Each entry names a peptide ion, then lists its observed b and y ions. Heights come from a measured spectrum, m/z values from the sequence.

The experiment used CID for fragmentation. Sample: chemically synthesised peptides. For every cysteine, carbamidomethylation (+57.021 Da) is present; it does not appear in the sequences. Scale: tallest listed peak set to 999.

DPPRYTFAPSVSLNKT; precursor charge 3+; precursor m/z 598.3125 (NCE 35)
213.087 30 b(2)
248.160 10 y(2)
331.198 20 y(6)^2+
362.203 50 y(3)
365.680 30 b(6)^2+
423.240 559 y(8)^2+
439.214 60 b(7)^2+
458.759 130 y(9)^2+
466.241 20 b(4)
475.287 999 y(4)
523.259 90 b(9)^2+
532.293 40 y(10)^2+
562.320 180 y(5)
566.775 130 b(10)^2+
582.817 40 y(11)^2+
616.309 100 b(11)^2+
659.825 90 b(12)^2+
661.388 60 y(6)
716.367 60 b(13)^2+
730.352 70 b(6)
748.420 40 y(7)
773.388 230 b(14)^2+
790.925 250 y(14)^2+
837.436 639 b(15)^2+
839.452 10 y(15)^2+
845.473 330 y(8)
877.420 70 b(7)
916.510 30 y(9)
948.457 380 b(8)

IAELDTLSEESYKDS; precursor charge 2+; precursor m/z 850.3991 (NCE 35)
314.171 60 b(3)
349.172 110 y(3)
427.255 50 b(4)
429.180 30 y(7)^2+
512.235 80 y(4)
542.282 100 b(5)
579.762 20 y(10)^2+
599.267 150 y(5)
637.275 20 y(11)^2+
643.330 100 b(6)
693.817 20 y(12)^2+
728.310 190 y(6)
740.364 60 b(13)^2+
756.414 210 b(7)
758.339 100 y(13)^2+
793.857 150 y(14)^2+
797.878 999 b(14)^2+
857.352 30 y(7)
944.384 350 y(8)
972.488 70 b(9)
1057.468 110 y(9)
1101.531 120 b(10)
1158.516 160 y(10)
1188.563 60 b(11)
1273.543 190 y(11)
1351.626 150 b(12)
1386.627 90 y(12)
1479.721 50 b(13)
1515.670 50 y(13)

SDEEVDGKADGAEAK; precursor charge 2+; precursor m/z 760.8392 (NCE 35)
218.150 30 y(2)
332.109 60 b(3)
347.193 20 y(3)
418.230 20 y(4)
423.719 50 y(9)^2+
430.685 20 b(8)^2+
461.151 220 b(4)
475.251 410 y(5)
530.767 130 y(11)^2+
560.220 140 b(5)
587.747 20 b(12)^2+
590.278 160 y(6)
595.288 280 y(12)^2+
652.268 80 b(13)^2+
659.810 999 y(13)^2+
661.315 480 y(7)
675.247 200 b(6)
687.786 90 b(14)^2+
717.323 110 y(14)^2+
732.268 40 b(7)
789.410 70 y(8)
846.432 689 y(9)
860.363 70 b(8)
931.400 90 b(9)
961.458 759 y(10)
1046.427 330 b(10)
1060.527 400 y(11)
1103.449 40 b(11)
1174.486 50 b(12)
1189.570 40 y(12)
1303.528 320 b(13)
1374.566 110 b(14)

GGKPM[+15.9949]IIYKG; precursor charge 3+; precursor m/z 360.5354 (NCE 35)
115.050 50 b(2)
170.603 30 b(4)^2+
184.102 10 y(3)^2+
204.134 70 y(2)
240.644 240 y(4)^2+
243.145 90 b(3)
244.120 360 b(5)^2+
297.186 100 y(5)^2+
300.662 340 b(6)^2+
340.198 80 b(4)
367.198 929 y(3)
370.704 20 y(6)^2+
419.231 350 y(7)^2+
438.736 20 b(8)^2+
480.282 999 y(4)
483.278 619 y(8)^2+
487.233 689 b(5)
502.784 20 b(9)^2+
511.789 519 y(9)^2+
593.366 250 y(5)
600.317 829 b(6)
713.401 20 b(7)